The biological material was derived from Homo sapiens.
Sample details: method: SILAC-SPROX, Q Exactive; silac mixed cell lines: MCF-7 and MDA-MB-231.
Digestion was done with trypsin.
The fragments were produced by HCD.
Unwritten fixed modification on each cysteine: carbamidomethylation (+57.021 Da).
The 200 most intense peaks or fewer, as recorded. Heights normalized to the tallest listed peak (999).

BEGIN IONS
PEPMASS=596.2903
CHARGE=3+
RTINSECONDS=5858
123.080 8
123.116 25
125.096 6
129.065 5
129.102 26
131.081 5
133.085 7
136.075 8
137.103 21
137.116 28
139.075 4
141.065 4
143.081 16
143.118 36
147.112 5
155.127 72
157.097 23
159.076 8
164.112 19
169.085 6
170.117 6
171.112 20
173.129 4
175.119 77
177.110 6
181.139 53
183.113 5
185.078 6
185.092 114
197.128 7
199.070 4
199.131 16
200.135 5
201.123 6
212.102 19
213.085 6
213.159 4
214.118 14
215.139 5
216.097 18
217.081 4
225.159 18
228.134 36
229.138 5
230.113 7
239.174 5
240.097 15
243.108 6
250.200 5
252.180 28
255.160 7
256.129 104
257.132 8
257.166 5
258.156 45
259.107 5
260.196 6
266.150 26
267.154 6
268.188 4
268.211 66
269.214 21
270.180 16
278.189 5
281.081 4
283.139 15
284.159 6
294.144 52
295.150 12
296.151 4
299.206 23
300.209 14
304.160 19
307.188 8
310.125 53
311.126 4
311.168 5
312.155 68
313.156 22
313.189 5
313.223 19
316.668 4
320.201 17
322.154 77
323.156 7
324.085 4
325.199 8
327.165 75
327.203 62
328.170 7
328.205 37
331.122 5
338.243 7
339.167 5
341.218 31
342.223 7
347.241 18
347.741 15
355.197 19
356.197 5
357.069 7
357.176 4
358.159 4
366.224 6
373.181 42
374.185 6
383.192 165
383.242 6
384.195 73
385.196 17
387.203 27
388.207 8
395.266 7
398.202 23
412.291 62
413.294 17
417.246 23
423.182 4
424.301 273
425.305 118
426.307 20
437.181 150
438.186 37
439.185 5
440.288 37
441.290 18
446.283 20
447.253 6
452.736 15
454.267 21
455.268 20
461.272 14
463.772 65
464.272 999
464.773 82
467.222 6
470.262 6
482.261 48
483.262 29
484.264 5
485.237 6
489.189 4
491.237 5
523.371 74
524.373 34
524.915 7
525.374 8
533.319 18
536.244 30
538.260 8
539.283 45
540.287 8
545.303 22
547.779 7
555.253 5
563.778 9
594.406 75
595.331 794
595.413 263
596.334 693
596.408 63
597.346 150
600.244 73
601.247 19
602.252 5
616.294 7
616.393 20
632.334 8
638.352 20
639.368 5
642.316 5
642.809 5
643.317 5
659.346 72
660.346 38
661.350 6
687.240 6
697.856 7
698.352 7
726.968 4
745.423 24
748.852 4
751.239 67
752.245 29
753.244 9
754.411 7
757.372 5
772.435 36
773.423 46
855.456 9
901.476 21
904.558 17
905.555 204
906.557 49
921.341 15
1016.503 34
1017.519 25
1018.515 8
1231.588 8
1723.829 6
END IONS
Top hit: [Acetyl]-AAAAASASQDELNQLER
How sure: 99%
PTMs: acetylation on the N-terminus
Chemical formula: C72H119N23O30
Calculated mass: 1785.8493 Da
Precursor error: -0.1 ppm
Bonds covered: 14 of 16
Neutral mass: 1785.849 Da
Order taken from the database: A1-A2, S8-Q9
Assignments: 157.097 is a2, 175.119 is y1, 185.092 is b2, 228.134 is a3, 229.138 is a3 isotope, 256.129 is b3, 257.132 is b3 isotope, 304.160 is y2, 327.165 is b4, 328.170 is b4 isotope, 398.202 is b5, 417.246 is y3, 467.222 is b6-H2O, 485.237 is b6, 538.260 is b7-H2O, 545.303 is y4, 563.778 is y9-H2O^2+, 616.294 is y10^2+, 642.316 is y5-NH3, 642.809 is y11-H2O^2+, 659.346 is y5, 660.346 is y5 isotope, 661.350 is y5 2nd isotope, 754.411 is y6-H2O, 757.372 is y14-H2O^2+, 772.435 is y6, 901.476 is y7, 1016.503 is y8, 1231.588 is y10